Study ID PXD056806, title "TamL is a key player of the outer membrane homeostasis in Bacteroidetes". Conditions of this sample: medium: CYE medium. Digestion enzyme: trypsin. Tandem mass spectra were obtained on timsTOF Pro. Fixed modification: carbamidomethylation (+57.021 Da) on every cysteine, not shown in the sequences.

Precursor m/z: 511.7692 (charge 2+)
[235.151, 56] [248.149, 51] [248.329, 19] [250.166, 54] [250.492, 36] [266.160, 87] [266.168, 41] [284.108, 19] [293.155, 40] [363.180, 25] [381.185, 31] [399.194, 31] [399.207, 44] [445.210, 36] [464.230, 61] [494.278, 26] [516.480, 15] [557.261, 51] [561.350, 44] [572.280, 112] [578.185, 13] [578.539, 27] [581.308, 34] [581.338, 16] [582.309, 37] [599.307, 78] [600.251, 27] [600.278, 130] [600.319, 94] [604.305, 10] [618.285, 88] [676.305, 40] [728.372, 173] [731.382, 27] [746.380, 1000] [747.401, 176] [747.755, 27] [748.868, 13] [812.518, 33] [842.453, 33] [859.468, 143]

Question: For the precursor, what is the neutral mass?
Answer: 1021.524 Da = 2 × (m/z − 1.00728).

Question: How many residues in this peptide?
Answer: The peptide has 8 residues.

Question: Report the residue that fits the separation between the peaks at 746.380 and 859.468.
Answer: That is a gap of 113.088, so it matches leucine or isoleucine (L/I) (residue mass 113.084).

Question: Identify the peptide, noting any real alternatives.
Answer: YIFSIDHK (confident)

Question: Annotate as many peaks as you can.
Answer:
  266.16 y_2-H2O
  381.19 y_3-H2O
  399.19 y_3
  494.28 y_4-H2O
  581.31 y_5-H2O
  599.31 y_5
  728.37 y_6-H2O
  746.38 y_6
  842.45 y_7-NH3
  859.47 y_7

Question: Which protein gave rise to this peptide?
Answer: Cytochrome c oxidase subunit I (BKM63_09205, A0A1J7CNE1), residues 28 to 35; number of other genes with the same peptide: 1.

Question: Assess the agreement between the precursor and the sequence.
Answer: The calculated value is m/z 511.7689, and the resulting error is +0.6 ppm.